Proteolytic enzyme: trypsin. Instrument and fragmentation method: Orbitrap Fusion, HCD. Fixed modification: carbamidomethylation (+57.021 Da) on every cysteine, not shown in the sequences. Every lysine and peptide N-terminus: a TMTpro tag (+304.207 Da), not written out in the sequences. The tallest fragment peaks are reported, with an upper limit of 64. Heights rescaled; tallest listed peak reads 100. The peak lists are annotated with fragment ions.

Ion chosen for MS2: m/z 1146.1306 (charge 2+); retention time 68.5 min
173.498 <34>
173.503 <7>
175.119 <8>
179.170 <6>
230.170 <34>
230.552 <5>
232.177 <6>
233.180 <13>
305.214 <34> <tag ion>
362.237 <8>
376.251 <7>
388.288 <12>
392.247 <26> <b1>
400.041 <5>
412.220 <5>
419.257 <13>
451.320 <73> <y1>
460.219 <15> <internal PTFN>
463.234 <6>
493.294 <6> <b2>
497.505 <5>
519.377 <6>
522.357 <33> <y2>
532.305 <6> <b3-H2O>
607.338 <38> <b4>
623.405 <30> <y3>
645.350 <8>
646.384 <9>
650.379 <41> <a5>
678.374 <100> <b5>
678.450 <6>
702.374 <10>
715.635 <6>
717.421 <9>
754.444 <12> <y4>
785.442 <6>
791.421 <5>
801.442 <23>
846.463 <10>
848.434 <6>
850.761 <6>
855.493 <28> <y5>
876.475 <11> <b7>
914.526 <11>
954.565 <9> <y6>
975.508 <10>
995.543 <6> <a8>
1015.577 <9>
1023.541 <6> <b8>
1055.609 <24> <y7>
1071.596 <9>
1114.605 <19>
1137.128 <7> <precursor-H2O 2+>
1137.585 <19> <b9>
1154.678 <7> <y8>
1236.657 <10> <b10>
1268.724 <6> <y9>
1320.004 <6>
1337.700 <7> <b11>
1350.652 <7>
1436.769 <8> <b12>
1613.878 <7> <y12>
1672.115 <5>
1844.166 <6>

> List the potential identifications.
STGGAPTFNVTVTMTAK
How sure: 99%

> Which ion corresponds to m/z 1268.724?
The peak at m/z 1268.724 is the ion y9, which here means the last 9 residues (NVTVTMTAK), charge 1+.

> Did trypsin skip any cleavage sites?
No missed sites.

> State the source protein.
Profilin-1 (Pfn1, P62963), residues 92 to 108.

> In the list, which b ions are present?
b1, b2, b4, b5, b7, b8, b9, b10, b11 and b12.